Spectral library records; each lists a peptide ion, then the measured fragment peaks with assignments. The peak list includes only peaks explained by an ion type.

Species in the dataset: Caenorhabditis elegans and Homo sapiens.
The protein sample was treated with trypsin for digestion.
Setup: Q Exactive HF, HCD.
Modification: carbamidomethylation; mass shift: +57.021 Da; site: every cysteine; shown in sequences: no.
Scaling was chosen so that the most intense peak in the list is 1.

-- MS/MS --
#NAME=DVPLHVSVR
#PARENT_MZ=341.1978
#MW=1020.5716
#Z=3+
72.081;0.299[V immonium]  86.097;0.510[L/I immonium]  88.040;0.246[a1]
110.072;0.573[H immonium]  175.119;0.160[y1]  183.149;0.233[internal PL-CO]
187.108;1.000[a2]  211.145;0.071[internal PL]  251.151;0.086[internal LH]
299.177;0.483[y5++]  355.719;0.090[y6++]  361.219;0.194[y3]
460.287;0.286[y4]  597.346;0.221[y5]
Assignment confidence: 99%

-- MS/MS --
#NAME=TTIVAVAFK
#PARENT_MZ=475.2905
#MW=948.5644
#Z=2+
72.081;0.283[V immonium]  74.061;0.090[a1]  84.081;0.181[K-NH3 immonium]
86.097;1.000[L/I immonium]  120.081;0.471[F immonium]  129.102;0.284[y1-H2O]
130.086;0.411[y1-NH3]  143.118;0.055[internal VA-CO]  147.113;0.312[y1]
171.113;0.102[internal VA]  175.106;0.266[a2]  185.092;0.132[b2-H2O]
185.165;0.120[internal IV-CO]  203.103;0.220[b2]  213.159;0.060[internal IV]
242.150;0.096[internal AVA]  270.181;0.076[internal VAV]  284.197;0.085[internal IVA]
294.181;0.194[y2]  298.176;0.086[b3-H2O]  341.217;0.072[internal VAVA]
365.218;0.155[y3]  464.288;0.067[y4]  535.323;0.148[y5]
634.392;0.191[y6]  747.479;0.113[y7]
Assignment confidence: 99%